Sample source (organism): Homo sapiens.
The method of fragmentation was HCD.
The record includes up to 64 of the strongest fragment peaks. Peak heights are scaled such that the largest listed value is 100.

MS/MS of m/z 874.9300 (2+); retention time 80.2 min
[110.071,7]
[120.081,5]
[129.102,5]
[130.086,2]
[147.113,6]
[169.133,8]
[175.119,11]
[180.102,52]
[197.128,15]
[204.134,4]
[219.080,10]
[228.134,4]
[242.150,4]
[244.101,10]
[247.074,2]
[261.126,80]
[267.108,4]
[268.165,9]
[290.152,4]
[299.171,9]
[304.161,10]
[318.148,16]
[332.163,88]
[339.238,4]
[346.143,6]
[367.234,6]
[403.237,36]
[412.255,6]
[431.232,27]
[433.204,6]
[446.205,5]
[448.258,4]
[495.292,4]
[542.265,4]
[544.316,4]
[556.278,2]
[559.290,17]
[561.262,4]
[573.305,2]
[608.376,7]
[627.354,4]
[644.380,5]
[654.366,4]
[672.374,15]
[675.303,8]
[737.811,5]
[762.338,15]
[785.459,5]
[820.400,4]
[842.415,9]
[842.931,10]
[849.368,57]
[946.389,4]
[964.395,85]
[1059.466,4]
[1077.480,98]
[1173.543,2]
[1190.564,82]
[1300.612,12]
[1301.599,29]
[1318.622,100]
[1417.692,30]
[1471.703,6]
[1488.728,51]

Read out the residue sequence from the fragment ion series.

The 2+ precursor ion, m/z 874.9300, has neutral mass 1747.845 Da.

y series read C-terminus first; origin at water plus a proton (19.018):
y1 175.119: +156.101 = R
y2 304.161: +129.042 = E
y3 433.204: +129.043 = E
y4 561.262: +128.058 = Q
y5 675.303: +114.041 = N
y6 762.338: +87.035 = S
y7 849.368: +87.030 = S
y8 964.395: +115.027 = D
y9 1077.480: +113.085 = L/I
y10 1190.564: +113.084 = L/I
y11 1318.622: +128.058 = Q
y12 1417.692: +99.070 = V
y13 1488.728: +71.036 = A
Mass difference, last y ion to MH+: 260.12 = a gap (could be L/I + M(+15.99), or P + Y, in either order)

b series from the N-terminal end, starting value H+ (1.007):
b2 261.126: +260.119 = a gap (could be L/I + M(+15.99), or P + Y, in either order)
b3 332.163: +71.037 = A
b4 431.232: +99.069 = V
b5 559.290: +128.058 = Q
b6 672.374: +113.084 = L/I
b7 785.459: +113.085 = L/I

So far the sequence reads (260.119 Da)AVQLLDSSNQEER, with masses in place of the unread parts. Mass does not tell L from I, so L stands for either.

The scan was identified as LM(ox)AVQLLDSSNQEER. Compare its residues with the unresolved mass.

- LM(ox): calculated 260.119, observed 260.119
The whole peptide comes to 1747.841 Da, against 1747.845 measured.

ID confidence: 99%
Peak assignments:
ion	m/z
y1	175.12
y2	304.16
y3	433.20
y4	561.26
y5	675.30
y6	762.34
y7	849.37
y8	964.40
y9	1077.48
y10	1190.56
y11	1318.62
y12	1417.69
y13	1488.73
b2	261.13
b3	332.16
b4	431.23
b5	559.29
b6	672.37
b7	785.46
y8-H2O	946.39
y9-H2O	1059.47
y10-NH3	1173.54
y11-H2O	1300.61
y11-NH3	1301.60
y13-NH3	1471.70
b2-CH4SO	197.13
b3-CH4SO	268.17
b4-CH4SO	367.23
b5-CH4SO	495.29
b5-NH3	542.27
b6-CH4SO	608.38
b6-H2O	654.37
a4	403.24
a6	644.38
p-CH4SO^2+	842.93
M(ox)A internal	219.08
VQ internal	228.13
QL internal	242.15
AVQ internal	299.17
M(ox)AV internal	318.15
AVQL internal	412.26
M(ox)AVQ internal	446.21